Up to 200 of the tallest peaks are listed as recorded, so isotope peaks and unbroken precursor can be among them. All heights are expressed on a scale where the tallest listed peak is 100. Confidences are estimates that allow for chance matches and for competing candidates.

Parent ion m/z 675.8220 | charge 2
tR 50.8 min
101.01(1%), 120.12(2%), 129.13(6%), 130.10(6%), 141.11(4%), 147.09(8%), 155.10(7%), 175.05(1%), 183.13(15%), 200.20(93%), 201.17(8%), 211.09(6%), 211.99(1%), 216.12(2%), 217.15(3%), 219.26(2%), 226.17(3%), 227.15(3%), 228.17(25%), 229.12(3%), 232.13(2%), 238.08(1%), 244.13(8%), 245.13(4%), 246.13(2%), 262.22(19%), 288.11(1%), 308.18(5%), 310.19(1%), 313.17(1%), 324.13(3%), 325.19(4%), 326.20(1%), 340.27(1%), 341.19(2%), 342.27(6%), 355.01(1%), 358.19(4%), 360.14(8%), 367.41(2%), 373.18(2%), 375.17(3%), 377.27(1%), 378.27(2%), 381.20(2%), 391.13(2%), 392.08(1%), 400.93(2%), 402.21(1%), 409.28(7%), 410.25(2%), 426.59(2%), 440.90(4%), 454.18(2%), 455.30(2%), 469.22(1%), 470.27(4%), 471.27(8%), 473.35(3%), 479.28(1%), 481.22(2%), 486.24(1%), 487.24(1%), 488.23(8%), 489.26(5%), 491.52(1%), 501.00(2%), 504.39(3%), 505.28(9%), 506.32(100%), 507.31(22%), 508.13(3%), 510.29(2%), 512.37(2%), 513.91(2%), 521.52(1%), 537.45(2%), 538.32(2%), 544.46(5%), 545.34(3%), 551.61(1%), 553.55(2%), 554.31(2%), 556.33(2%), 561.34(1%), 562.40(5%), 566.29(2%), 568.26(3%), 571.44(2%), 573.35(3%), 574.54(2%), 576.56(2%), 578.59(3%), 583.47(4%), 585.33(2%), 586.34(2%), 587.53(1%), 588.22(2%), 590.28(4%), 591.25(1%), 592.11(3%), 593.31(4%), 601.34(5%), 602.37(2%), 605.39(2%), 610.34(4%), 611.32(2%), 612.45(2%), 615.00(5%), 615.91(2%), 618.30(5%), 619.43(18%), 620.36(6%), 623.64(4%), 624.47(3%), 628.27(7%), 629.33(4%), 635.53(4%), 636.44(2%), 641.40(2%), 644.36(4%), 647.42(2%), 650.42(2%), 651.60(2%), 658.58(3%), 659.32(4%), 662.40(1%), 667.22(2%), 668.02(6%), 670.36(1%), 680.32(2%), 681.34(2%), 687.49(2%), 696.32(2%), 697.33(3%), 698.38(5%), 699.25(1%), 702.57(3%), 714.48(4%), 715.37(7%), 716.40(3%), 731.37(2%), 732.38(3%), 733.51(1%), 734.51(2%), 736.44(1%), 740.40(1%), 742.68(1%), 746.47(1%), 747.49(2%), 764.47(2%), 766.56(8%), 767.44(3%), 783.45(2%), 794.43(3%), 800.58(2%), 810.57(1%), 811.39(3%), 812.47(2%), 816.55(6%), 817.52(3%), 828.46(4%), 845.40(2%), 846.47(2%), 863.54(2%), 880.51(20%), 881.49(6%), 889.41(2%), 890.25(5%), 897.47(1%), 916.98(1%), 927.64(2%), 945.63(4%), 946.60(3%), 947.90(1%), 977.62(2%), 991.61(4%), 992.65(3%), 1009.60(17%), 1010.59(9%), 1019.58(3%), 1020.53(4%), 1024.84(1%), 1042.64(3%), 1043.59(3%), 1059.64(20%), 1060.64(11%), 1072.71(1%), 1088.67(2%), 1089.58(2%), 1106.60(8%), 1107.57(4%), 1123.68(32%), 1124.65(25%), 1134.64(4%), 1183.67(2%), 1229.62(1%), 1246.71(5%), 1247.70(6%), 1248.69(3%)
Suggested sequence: NLNENM(+15.99)LPFDK
Posterior probability: 0.99
Modified residues: oxidation on M6; Error: +0.7 ppm; Explained intensity: 52%; Bonds covered: 9 of 10; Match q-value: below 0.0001; Order taken from the database: N1-L2
Explained peaks: 147.09 = y1; 262.22 = y2; 409.28 = y3; 506.32 = y4; 619.43 = y5; 880.51 = y7; 1009.60 = y8; 505.28 = y8(2+); 1123.68 = y9; 228.17 = b2; 342.27 = b3; 471.27 = b4; 585.33 = b5; 732.38 = b6; 1089.58 = b9; 129.13 = y1-18; 244.13 = y2-18; 488.23 = y4-18; 991.61 = y8-18; 1106.60 = y9-17; 211.09 = b2-17; 325.19 = b3-17; 454.18 = b4-17; 715.37 = b6-17; 828.46 = b7-17; 200.20 = a2; 410.25 = y3 M+1; 507.31 = y4 M+1; 620.36 = y5 M+1; 716.40 = b6-17 M+1; 733.51 = b6 M+1; 881.49 = y7 M+1; 992.65 = y8-18 M+1; 1010.59 = y8 M+1; 1107.57 = y9-17 M+1; 1124.65 = y9 M+1

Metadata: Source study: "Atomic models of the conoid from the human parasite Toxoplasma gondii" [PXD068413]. Taxon: Toxoplasma gondii. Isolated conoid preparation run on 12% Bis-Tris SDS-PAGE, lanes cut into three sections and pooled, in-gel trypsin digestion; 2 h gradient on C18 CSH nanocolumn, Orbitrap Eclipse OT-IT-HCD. The peptides come from proteins digested with trypsin. Source instrument: Orbitrap Eclipse. Expect fragment mass errors of up to 0.5 m/z.